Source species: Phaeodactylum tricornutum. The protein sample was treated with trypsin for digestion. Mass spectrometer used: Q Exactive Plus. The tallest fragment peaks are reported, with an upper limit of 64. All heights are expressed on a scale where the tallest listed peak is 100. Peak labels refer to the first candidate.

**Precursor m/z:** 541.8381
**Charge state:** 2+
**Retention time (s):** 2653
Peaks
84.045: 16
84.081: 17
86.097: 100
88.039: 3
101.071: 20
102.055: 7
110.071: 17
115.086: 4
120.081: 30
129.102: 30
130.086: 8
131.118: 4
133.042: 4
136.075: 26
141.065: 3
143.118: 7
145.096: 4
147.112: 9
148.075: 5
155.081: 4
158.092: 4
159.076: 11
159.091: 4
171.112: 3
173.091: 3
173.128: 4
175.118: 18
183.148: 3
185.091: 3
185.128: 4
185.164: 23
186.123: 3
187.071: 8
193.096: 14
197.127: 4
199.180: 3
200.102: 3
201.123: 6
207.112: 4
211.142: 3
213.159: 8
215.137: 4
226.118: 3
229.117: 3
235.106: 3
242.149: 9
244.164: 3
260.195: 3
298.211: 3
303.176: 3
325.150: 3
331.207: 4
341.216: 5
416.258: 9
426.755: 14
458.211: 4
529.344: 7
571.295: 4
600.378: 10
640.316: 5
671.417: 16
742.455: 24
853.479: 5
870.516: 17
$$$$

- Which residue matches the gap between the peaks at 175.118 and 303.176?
  For a gap of 128.058, the match is glutamine (Q), with residue mass 128.059.

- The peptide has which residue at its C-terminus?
  Arginine (R)

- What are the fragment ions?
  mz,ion
86.097,imm(L/I)
742.455,y7
185.164,a2
101.071,imm(Q)
175.118,y1
870.516,y8
671.417,y6
84.045,imm(Q-NH3)
600.378,y5
416.258,y3
242.149,int. LQ
213.159,b2
529.344,y4
341.216,b3
853.479,y8-NH3
185.128,int. AL
158.092,y1-NH3
298.211,int. ALL
303.176,y2
200.102,int. QA

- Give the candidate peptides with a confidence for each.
  VLQAAALLQR, almost certain, 99%